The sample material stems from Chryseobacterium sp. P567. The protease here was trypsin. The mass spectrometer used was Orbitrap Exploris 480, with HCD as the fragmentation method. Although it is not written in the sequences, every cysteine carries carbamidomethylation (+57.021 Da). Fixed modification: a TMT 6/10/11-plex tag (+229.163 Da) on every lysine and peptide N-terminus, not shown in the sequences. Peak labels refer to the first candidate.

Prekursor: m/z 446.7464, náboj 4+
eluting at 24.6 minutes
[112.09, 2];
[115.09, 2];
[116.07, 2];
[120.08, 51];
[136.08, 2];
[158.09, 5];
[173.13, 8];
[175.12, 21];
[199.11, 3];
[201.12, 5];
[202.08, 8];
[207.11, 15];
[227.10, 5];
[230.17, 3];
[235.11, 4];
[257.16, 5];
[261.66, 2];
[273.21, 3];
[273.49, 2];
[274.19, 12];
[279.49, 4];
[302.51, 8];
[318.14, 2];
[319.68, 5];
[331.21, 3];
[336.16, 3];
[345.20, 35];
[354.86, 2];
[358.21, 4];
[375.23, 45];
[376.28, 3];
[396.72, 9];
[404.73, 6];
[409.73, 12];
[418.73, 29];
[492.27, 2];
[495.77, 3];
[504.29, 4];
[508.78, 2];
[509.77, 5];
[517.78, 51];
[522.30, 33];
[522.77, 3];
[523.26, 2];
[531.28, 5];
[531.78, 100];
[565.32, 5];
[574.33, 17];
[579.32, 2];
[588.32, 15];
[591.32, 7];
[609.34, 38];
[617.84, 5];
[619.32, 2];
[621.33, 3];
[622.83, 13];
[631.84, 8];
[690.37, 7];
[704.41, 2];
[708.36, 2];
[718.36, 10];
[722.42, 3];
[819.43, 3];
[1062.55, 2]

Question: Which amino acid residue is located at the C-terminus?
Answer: Arginine, R.

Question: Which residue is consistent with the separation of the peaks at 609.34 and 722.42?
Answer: Between the peaks lies a gap of 113.08, matching leucine or isoleucine (L/I), for which the residue mass is 113.08.

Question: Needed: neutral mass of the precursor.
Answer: The expression (m/z − 1.00728) × 4 evaluates to 1782.956 Da.

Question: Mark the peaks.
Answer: y1 +R at 175.12 | y2 +V at 274.19 | y3 +T at 375.23 | y4 +F at 522.30 | y4++ at 261.66 | y5 +S at 609.34 | y6 +L at 722.42 | b1 +D at 345.20 | b3++ +HR at 319.68 | b5++ +PT at 418.73 | b5+++ at 279.49 | b7 +PE at 1062.55 | b7++ at 531.78 | b7+++ at 354.86 | b8++ +L at 588.32 | b9++ +S at 631.84 | y1-NH3 at 158.09 | y2-NH3 at 257.16 | y3-NH3 at 358.21 | y4-H2O at 504.29 | y5-H2O at 591.32 | y6-H2O at 704.41 | b3-NH3 at 621.33 | b5-NH3 at 819.43 | b5-H2O++ at 409.73 | b7-H2O++ at 522.77 | b8-H2O++ at 579.32 | b9-H2O++ at 622.83 | int LS-CO at 173.13 | int PT at 199.11 | int LS at 201.12 | int SF-CO at 207.11 | int PE at 227.10 | int SF at 235.11 | int SFT-H2O at 318.14 | int SFT at 336.16 | int HRPT at 492.27 | Imm-R-NH3 at 112.09 | Imm-F at 120.08 | tag ion at 230.17

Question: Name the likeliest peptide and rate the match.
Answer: DHRPTPELSFTVR
Est. probability: 99%